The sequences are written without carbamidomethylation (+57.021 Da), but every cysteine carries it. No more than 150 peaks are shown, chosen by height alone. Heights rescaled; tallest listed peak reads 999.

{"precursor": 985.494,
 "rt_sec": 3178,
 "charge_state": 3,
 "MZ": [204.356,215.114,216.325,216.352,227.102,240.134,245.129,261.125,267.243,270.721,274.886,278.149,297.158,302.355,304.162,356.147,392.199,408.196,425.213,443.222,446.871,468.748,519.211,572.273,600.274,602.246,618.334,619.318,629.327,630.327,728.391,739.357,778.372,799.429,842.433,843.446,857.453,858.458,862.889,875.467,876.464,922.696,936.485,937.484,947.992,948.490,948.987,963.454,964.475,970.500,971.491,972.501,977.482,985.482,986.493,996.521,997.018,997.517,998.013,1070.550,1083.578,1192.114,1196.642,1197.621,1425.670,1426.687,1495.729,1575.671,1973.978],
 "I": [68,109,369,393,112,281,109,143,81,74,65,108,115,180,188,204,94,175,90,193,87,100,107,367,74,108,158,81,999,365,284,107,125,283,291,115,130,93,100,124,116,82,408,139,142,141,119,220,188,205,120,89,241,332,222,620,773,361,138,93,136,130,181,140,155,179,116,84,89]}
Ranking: {"GQKEEPFFPPPEEFVFIHAVPVEER": "probable"}
Formula: C140H200N32O39 | Monoisotopic mass: 2953.4650 Da | Share of listed intensity explained: 55% | Bonds covered: 10 of 24 | Specificity: one end was not made by the enzyme
Assigned peaks:
int. EP: 227.102
int. PF: 245.129
b3-NH3: 297.158
y2: 304.162
int. EEP: 356.147
int. PFF: 392.199
b4-H2O: 425.213
b4: 443.222
y8++: 468.748
b5: 572.273
y5: 629.327
y5 isotope: 630.327
y6: 728.391
y7: 799.429
y14-NH3++: 842.433
y8: 936.485
y8 isotope: 937.484
y16++: 947.992
y16++ isotope: 948.490
y16++ 2nd isotope: 948.987
b8: 963.454
y17++: 996.521
y17++ isotope: 997.018
y17++ 2nd isotope: 997.517
y17++ 3rd isotope: 998.013
y20++: 1192.114
y10: 1196.642
y17-H2O: 1973.978

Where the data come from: Organism: Homo sapiens. Enzyme: trypsin.